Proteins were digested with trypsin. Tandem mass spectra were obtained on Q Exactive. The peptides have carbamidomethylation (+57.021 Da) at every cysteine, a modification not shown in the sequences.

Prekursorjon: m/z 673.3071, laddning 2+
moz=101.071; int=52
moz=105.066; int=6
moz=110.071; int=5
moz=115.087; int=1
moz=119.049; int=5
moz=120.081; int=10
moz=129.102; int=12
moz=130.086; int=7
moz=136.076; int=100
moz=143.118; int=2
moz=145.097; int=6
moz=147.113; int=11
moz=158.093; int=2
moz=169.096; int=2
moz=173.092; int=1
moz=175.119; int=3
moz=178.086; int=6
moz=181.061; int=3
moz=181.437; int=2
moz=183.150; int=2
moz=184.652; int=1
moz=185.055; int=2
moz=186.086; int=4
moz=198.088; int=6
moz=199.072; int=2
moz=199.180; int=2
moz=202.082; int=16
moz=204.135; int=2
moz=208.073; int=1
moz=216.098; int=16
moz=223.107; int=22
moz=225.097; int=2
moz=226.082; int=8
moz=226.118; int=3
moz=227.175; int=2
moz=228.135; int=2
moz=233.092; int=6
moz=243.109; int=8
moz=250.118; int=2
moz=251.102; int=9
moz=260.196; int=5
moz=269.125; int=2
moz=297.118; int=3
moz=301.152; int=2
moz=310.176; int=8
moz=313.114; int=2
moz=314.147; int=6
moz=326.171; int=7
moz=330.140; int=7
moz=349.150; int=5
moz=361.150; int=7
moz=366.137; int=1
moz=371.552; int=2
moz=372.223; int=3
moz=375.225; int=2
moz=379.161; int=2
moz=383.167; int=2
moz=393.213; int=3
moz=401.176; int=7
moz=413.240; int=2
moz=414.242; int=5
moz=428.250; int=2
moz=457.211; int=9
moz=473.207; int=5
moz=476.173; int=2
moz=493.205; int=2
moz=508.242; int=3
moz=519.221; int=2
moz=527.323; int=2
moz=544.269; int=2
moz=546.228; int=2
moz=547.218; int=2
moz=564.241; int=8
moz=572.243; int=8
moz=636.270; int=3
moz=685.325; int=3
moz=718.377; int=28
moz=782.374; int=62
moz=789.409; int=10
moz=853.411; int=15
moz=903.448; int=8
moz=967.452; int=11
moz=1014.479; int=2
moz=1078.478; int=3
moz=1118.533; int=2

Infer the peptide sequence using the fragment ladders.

The precursor m/z of 673.3071 at charge 2+ translates to a neutral mass of 1344.600 Da.

Reading the y ions from the C-terminus, with water plus a proton (19.018) as the start:
y1 147.113: +128.095 = K
y2 310.176: +163.063 = Y
y3 457.211: +147.035 = M(+15.99)
y4 572.243: +115.032 = D
y5 685.325: +113.082 = L/I
y6 782.374: +97.049 = P
y7 853.411: +71.037 = A
y8 967.452: +114.041 = N
Spacing between the final y ion and MH+: 378.15 = an unresolved gap

The b series goes from the N-terminus, and its starting value is a proton (1.007):
b2 251.102: +250.095 = a mass that would fit S + Y
b3 379.161: +128.059 = Q
b4 493.205: +114.044 = N
b5 564.241: +71.036 = A

Putting the steps together: [250.095]QNAPLDM[Oxidation]YK. This is not a full sequence. L stands for leucine or isoleucine, which have the same mass.

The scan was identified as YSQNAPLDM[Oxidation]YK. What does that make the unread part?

YS accounts for the 250.095 gap (calc. 250.095).
Its calculated mass is 1344.602 Da, and the precursor gives 1344.600.

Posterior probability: 99%
Interpreted peaks: 101.071 -> imm(Q) | 129.102 -> y1-H2O | 130.086 -> y1-NH3 | 136.076 -> imm(Y) | 147.113 -> y1 | 158.093 -> internal-NA-CO | 169.096 -> internal-AP | 186.086 -> internal-NA | 198.088 -> internal-SQ-H2O | 216.098 -> internal-SQ | 223.107 -> a2 | 233.092 -> b2-H2O | 243.109 -> internal-QN | 251.102 -> b2 | 310.176 -> y2 | 314.147 -> internal-QNA | 326.171 -> internal-PLD | 330.140 -> internal-SQN | 361.150 -> b3-H2O | 379.161 -> b3 | 393.213 -> y3-CH4SO | 401.176 -> internal-SQNA | 457.211 -> y3 | 473.207 -> internal-PLDM[Oxidation] | 476.173 -> b4-NH3 | 493.205 -> b4 | 508.242 -> y4-CH4SO | 546.228 -> b5-H2O | 547.218 -> b5-NH3 | 564.241 -> b5 | 572.243 -> y4 | 636.270 -> internal-PLDM[Oxidation]Y | 685.325 -> y5 | 718.377 -> y6-CH4SO | 782.374 -> y6 | 789.409 -> y7-CH4SO | 853.411 -> y7 | 967.452 -> y8 | 1078.478 -> y9-NH3